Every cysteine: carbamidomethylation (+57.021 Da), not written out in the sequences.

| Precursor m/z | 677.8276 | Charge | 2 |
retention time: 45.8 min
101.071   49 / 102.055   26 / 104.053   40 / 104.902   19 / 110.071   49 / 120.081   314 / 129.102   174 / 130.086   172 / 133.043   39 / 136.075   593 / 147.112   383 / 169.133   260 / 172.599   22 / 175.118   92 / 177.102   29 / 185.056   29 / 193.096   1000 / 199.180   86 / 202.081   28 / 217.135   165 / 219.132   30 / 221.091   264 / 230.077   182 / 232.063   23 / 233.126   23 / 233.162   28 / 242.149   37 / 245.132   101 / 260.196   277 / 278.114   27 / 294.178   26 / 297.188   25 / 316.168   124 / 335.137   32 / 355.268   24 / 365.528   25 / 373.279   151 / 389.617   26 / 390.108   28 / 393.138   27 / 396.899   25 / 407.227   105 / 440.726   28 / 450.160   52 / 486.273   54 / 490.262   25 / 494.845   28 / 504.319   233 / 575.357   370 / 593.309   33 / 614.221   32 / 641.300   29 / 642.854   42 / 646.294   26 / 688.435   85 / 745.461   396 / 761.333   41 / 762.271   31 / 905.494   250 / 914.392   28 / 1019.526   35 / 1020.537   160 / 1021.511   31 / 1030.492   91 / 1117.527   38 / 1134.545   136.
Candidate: GYNDCGIAMLIK (near certain)
Molecular formula: C58H95N15O18S2 | Calculated monoisotopic mass: 1353.6421 Da | Share of listed intensity explained: 71% | Residues the ladder does not order: G1-Y2
Fragment assignments: Imm-M 104.053, y1-H2O 129.102, y1-NH3 130.086, Imm-C(cam) 133.043, Imm-Y 136.075, y1 147.112, a2 193.096, int(ND-CO) 202.081, int(ML-CO) 217.135, b2 221.091, int(ND) 230.077, int(GIA) 242.149, int(ML) 245.132, y2 260.196, int(YN) 278.114, int(IAM) 316.168, b3 335.137, y3-H2O 355.268, y3 373.279, int(NDC) 390.108, int(YND) 393.138, b4 450.160, y4 504.319, y5 575.357, y6 688.435, y7 745.461, y8 905.494, y10-NH3 1117.527

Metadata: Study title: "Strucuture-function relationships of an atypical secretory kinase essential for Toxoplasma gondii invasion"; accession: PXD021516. The sample analysed here came from Toxoplasma gondii GT1. Peptides were generated by digestion with trypsin. Instrument for these spectra: Q Exactive Plus.